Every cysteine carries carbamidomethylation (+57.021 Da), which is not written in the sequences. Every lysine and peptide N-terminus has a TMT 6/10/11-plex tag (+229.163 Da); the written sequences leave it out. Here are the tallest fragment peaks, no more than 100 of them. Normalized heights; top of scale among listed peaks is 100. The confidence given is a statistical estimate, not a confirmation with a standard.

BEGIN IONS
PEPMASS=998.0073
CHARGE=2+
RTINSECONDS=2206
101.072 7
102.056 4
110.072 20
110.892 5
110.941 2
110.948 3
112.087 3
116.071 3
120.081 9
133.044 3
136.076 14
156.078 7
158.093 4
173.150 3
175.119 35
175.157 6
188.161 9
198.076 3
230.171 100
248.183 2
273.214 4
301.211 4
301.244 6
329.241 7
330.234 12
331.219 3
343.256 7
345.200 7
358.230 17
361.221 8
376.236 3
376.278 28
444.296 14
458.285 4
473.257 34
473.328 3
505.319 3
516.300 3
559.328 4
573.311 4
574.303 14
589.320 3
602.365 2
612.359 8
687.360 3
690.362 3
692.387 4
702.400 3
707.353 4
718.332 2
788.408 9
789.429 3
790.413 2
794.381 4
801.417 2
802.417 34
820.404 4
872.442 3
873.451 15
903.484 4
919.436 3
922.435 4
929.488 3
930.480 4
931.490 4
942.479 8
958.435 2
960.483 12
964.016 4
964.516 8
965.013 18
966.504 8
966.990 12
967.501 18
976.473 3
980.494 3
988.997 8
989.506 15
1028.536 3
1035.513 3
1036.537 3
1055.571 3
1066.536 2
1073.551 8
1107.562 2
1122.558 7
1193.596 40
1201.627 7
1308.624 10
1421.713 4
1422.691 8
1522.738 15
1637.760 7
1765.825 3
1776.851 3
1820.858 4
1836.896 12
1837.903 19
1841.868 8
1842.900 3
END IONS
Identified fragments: 175.119 is y1 +R, 707.353 is y5, 794.381 is y6 +S, 922.435 is y7 +Q, 1035.513 is y8 +L, 1122.558 is y9 +S, 1193.596 is y10 +A, 1308.624 is y11 +D, 1421.713 is y12 +L, 1522.738 is y13 +T, 1637.760 is y14 +D, 358.230 is b1 +Q, 473.257 is b2 +D, 574.303 is b3 +T, 802.417 is b5 +LD, 873.451 is b6 +A, 960.483 is b7 +S, 1201.627 is b9 +LQ, 158.093 is y1-17, 942.479 is b7-18, 1055.571 is b8-18, 330.234 is a1, 988.997 is parent-18(2+), 989.506 is parent-17(2+), 101.072 is immonium Q, 102.056 is immonium E, 112.087 is immonium R-17, 120.081 is immonium F, 230.171 is intact tag
Call: QDTLDASLQSFQQER
Est. probability: 99%
Error: +4.6 ppm
Cleavages seen: 11 of 14
Source protein: Spectrin alpha chain, erythrocytic 1 (SPTA1, P02549)
Location: 1970-1984

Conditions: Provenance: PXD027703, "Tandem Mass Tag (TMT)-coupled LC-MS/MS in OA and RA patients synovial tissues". The sample was taken from Homo sapiens. Recorded for this sample: run type: fraction series; material: synovial tissue; mixed groups: rheumatoid arthritis pools and osteoarthritis pools; extract: high pH reversed-phase peptide fraction. The peptides result from digestion with trypsin. How were the spectra acquired? On Q Exactive, using HCD.